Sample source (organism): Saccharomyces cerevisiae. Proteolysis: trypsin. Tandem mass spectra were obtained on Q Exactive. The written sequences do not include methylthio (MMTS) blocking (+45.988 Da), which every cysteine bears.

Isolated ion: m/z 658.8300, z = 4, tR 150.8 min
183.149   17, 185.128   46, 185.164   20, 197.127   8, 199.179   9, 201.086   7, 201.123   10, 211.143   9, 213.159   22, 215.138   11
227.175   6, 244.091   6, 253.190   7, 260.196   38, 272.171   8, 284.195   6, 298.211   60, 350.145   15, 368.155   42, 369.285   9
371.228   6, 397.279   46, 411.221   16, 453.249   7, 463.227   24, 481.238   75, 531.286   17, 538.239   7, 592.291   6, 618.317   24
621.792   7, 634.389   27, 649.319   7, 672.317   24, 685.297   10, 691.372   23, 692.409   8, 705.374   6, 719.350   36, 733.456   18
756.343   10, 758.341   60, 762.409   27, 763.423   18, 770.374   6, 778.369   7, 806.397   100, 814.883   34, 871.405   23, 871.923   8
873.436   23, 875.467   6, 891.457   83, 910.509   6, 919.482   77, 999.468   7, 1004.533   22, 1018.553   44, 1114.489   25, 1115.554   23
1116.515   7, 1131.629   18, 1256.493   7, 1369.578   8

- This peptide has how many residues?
  A total of 23 residues.

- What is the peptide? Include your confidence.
  ETHIPLAEILGDTKDKDAFCELK (0.99)

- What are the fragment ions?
  b8+ (891.46), b4+ (481.24), y13++ (758.34), int(LA) (185.13), b3+ (368.16), y2+ (260.20), y14++ (814.88), b7+ (762.41), y9+ (1114.49), y11++ (672.32), b4-H2O+ (463.23), b8-H2O+ (873.44), b6+ (691.37), b9+ (1004.53), int(IP-CO) (183.15), int(PLAE) (411.22), b3-H2O+ (350.15), y6+ (756.34), y5+ (685.30), int(IL-CO) (199.18), int(IP) (211.14), y4+ (538.24), y8+ (999.47), y10++ (621.79), int(AE) (201.09), int(ILG) (284.20), int(IL) (227.18), y3-H2O+ (371.23)